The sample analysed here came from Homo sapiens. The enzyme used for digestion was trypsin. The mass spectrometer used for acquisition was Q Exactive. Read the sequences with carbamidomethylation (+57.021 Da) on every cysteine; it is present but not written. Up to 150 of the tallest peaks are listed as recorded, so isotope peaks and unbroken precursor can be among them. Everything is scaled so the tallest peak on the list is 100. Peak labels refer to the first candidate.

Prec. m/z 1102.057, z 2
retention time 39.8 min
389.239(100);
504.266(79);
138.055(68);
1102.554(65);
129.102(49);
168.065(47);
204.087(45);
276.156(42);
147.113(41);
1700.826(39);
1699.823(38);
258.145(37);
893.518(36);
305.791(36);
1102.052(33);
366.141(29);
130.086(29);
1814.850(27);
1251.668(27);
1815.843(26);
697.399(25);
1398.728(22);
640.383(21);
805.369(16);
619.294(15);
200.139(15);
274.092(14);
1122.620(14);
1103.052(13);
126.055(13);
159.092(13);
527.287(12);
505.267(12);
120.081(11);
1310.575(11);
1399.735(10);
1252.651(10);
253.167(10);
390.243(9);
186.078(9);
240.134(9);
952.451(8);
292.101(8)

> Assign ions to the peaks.
y(1) +K = 147.11, y(2) +E = 276.16, y(3) +L = 389.24, y(4) +N(deam) = 504.27, y(5) +D = 619.29, y(6) +W = 805.37, y(7) +F = 952.45, y(10) +TQE = 1310.58, b(4) = 527.29, b(5) +L = 640.38, b(6) +G = 697.40, b(8) +PV = 893.52, b(10) +TQ = 1122.62, b(11) +E = 1251.67, b(12) +F = 1398.73, b(14) +WD = 1699.82, b(15) +N(deam) = 1814.85, y(1)-H2O = 129.10, y(1)-NH3 = 130.09, y(2)-H2O = 258.15, b(2)-NH3 = 253.17, precursor 2+ = 1102.05, Imm-F = 120.08, Imm-W = 159.09, y(3) isotope = 390.24, y(4) isotope = 505.27, precursor 2+ isotope = 1102.55, precursor 2+ 2nd isotope = 1103.05, b(12) isotope = 1399.74, b(14) isotope = 1700.83, b(15) isotope = 1815.84

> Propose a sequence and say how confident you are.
{"LREQLGPVTQEFWDN(deam)LEK": "99%"}

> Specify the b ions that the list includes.
b4, b5, b6, b8, b10, b11, b12, b14 and b15.

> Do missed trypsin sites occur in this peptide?
1, on the C-terminal side of R2.